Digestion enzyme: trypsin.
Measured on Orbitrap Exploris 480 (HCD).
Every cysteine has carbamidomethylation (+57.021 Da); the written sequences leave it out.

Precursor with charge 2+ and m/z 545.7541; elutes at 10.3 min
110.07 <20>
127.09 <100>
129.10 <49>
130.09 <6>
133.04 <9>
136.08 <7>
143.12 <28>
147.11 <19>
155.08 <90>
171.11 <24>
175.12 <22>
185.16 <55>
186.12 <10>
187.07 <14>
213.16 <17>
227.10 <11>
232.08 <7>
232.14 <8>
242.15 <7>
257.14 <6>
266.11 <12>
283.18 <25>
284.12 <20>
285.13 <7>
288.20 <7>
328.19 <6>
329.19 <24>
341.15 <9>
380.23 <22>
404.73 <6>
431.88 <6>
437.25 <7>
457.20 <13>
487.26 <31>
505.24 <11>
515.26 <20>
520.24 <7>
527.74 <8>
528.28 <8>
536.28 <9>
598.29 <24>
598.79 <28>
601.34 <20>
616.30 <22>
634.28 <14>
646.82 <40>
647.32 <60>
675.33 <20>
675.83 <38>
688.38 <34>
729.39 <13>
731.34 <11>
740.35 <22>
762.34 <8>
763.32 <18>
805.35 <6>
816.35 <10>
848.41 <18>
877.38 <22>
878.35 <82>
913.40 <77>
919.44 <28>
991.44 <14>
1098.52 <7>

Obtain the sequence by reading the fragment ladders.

Precursor record: m/z 545.7541 | charge 2+ | neutral mass 1089.494 Da.

Beginning at water plus a proton (19.018), read the y ions from the C-terminus:
y1 175.12: +156.10 = R
y2 232.14: +57.02 = G
y(n) 505.24: +273.10 = a gap that may be C(+57.02) + L/I, or S + W (this step gives no order)
y(n) 634.28: +129.04 = E
y(n) 763.32: +129.04 = E
y(n) 878.35: +115.03 = D
y(n) 991.44: +113.09 = L/I
Gap from the last y ion to MH+: 99.06 = V

For the b series, read from the N-terminus and start from a proton (1.007):
b2 213.16: +212.15 = a gap that may be L/I + V (this step gives no order)
b3 328.19: +115.03 = D

From these steps alone: VLDEE<273.10>GR. Leu and Ile weigh the same, so both are written L.

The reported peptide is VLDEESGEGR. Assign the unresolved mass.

273.10 = SGE (calculated 273.096)
Peptide mass: 1089.494 Da (calculated).

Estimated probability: 0.99
Marked peaks: {"y(1)": 175.12, "a(2)": 185.16, "b(2)": 213.16, "y(2)": 232.14, "b(3)": 328.19, "y(5)": 505.24, "y(6)": 634.28, "y(7)": 763.32, "y(8)": 878.35, "y(9)": 991.44}
Likely interfering peptide: GPEGPPGKPGEDGEPGR/3 at m/z 544.93, with b(2) 155.08, b(3) 284.12, y(3) 329.19, b(4) 341.15, y(5) 515.26, y(8) 816.35, y(9) 913.40, y(11) 1098.52